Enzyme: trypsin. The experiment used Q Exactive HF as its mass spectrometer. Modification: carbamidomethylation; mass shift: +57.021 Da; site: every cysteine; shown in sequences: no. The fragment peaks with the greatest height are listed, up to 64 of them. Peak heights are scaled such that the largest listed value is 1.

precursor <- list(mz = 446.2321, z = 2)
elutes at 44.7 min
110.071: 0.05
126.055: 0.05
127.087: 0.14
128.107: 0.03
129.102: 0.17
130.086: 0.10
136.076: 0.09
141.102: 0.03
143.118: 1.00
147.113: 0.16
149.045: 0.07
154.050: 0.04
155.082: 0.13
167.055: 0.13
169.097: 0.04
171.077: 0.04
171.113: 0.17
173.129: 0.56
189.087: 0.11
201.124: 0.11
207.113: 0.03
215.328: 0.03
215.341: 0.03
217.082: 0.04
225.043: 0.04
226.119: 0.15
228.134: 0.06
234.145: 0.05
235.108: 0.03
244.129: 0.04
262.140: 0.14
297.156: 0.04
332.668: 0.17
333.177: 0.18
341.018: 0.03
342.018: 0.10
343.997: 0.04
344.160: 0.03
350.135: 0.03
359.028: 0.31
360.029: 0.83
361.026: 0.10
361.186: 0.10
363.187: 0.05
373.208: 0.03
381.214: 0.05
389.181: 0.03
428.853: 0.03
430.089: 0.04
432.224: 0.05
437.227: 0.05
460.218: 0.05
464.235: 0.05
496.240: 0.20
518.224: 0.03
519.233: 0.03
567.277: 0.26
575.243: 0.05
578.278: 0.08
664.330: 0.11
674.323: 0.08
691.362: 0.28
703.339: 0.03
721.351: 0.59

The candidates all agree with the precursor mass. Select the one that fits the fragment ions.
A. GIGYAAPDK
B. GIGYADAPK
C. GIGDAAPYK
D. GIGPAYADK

D (GIGPAYADK). The number of matched b and y ions is 8 for A, 7 for B, 7 for C and 10 for D.

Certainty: 0.99
Matched peaks: int(GP-CO) = 127.087 | y1-H2O = 129.102 | y1-NH3 = 130.086 | immonium Y = 136.076 | int(PA-CO) = 141.102 | a2 = 143.118 | y1 = 147.113 | int(GP) = 155.082 | int(PA) = 169.097 | b2 = 171.113 | int(AY-CO) = 207.113 | int(GPA) = 226.119 | b3 = 228.134 | int(AY) = 235.108 | y2-H2O = 244.129 | y2 = 262.140 | y6++ = 332.668 | y3 = 333.177 | int(YAD) = 350.135 | int(GPAY) = 389.181 | p-H2O++ = 437.227 | y4 = 496.240 | int(PAYAD) = 518.224 | y5 = 567.277 | y6 = 664.330 | y7-H2O = 703.339 | y7 = 721.351